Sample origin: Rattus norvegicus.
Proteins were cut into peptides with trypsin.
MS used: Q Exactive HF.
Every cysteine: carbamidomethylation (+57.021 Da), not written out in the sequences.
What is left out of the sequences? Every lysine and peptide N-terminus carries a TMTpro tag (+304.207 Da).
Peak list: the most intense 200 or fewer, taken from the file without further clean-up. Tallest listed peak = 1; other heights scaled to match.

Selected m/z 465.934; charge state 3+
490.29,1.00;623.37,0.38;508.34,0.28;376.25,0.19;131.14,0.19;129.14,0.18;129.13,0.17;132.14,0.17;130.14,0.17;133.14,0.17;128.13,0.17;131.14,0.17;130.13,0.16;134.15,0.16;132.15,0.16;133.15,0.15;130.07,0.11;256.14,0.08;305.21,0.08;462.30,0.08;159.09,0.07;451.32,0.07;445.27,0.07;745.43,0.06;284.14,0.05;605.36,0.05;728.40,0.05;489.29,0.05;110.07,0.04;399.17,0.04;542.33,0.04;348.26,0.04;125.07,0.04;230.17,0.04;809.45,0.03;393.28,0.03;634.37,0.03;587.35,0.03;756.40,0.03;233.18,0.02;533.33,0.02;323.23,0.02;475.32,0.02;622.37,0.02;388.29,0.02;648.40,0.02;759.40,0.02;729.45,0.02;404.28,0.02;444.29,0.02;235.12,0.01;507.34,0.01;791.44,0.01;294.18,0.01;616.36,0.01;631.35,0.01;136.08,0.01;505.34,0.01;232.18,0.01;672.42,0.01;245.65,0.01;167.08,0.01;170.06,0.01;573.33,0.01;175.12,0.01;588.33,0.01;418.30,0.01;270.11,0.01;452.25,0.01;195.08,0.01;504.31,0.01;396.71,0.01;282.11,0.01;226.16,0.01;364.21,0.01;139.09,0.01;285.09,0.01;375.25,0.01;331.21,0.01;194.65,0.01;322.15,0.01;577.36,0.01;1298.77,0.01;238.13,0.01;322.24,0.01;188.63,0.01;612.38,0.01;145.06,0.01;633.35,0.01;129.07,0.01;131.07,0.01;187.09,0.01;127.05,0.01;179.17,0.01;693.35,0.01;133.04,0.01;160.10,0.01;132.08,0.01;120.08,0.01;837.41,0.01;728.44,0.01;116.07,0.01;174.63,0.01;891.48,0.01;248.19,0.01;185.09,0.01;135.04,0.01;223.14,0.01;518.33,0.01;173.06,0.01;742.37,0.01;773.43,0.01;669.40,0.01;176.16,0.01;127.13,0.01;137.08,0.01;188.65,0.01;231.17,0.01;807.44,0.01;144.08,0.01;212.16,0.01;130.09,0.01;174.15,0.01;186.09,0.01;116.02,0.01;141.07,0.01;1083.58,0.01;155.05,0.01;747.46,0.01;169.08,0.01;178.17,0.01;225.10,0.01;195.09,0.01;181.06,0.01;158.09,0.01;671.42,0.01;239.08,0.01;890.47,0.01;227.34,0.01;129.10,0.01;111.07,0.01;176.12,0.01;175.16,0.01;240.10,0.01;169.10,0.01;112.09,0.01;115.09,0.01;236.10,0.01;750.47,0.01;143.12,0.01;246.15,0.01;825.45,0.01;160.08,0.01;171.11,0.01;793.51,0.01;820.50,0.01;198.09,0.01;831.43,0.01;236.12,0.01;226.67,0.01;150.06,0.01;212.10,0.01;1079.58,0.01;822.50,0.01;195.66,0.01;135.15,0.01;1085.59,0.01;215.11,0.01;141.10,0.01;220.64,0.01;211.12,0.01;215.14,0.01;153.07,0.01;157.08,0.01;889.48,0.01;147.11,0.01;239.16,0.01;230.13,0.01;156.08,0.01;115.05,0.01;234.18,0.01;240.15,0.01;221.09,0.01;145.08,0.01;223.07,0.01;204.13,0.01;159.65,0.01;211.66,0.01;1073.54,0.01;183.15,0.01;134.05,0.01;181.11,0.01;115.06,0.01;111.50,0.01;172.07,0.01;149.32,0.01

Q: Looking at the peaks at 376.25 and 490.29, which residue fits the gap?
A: The spacing of 114.04 matches asparagine (N), whose residue mass is 114.04.

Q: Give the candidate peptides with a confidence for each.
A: ANPWDGK
Confidence: confident, 99%
Also possible: none

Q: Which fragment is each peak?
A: 127.13 [reporter ion]; 128.13 [reporter ion]; 129.13 [reporter ion]; 129.14 [reporter ion]; 130.13 [reporter ion]; 130.14 [reporter ion]; 131.14 [reporter ion]; 131.14 [reporter ion]; 132.14 [reporter ion]; 132.15 [reporter ion]; 133.14 [reporter ion]; 133.15 [reporter ion]; 134.15 [reporter ion]; 135.15 [reporter ion]; 145.06 [int DG-28]; 159.09 [Imm-W]; 160.10 [Imm-W iso1]; 173.06 [int DG]; 212.10 [int NP]; 226.16 [y1^2]; 226.67 [y1^2 iso1]; 256.14 [int PW-28]; 284.14 [int PW]; 305.21 [cleaved tag]; 348.26 [a1]; 376.25 [b1]; 396.71 [y4-17^2]; 399.17 [int PWD]; 451.32 [y1]; 462.30 [a2]; 490.29 [b2]; 508.34 [y2]; 587.35 [b3]; 605.36 [y3-18]; 623.37 [y3]; 745.43 [a4]; 756.40 [b4-17]; 773.43 [b4]; 791.44 [y4-18]; 809.45 [y4]; 889.48 [y5-17]
Another precursor seems to contribute: AQCGGGLLGVR [z=3] - 175.12 [y1]; 331.21 [y3]; 444.29 [y4]; 504.31 [b2]; 671.42 [y7]; 728.44 [y8]